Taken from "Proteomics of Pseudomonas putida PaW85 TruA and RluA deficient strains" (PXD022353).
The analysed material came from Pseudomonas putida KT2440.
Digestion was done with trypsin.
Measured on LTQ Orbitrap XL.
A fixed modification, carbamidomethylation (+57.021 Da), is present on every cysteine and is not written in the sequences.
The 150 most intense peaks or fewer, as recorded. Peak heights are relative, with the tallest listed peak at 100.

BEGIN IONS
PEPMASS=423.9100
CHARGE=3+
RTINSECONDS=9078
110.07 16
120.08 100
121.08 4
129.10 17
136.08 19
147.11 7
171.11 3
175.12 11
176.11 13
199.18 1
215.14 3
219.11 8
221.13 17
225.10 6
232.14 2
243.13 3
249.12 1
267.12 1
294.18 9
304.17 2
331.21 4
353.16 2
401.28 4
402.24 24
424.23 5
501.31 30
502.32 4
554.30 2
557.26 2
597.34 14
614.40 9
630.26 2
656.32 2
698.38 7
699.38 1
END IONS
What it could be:
1) LEADQVLVAVGR [0.99]
Mods: none
Calculated mass: 1268.7089 Da
Mass error: -0.5 ppm
Bonds covered: 8 of 11
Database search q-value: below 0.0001
Protein: Dihydrolipoyl dehydrogenase (lpdV, Q88EP9)
Order not fixed by the main ion series: L1-E2, A3-Q5
Peak assignments: y1 175.12; y2 232.14; y3 331.21; y4 402.24; y5 501.31; y6 614.40; b2 243.13; b5 557.26; b6 656.32; a2 215.14; y5 iso1 502.32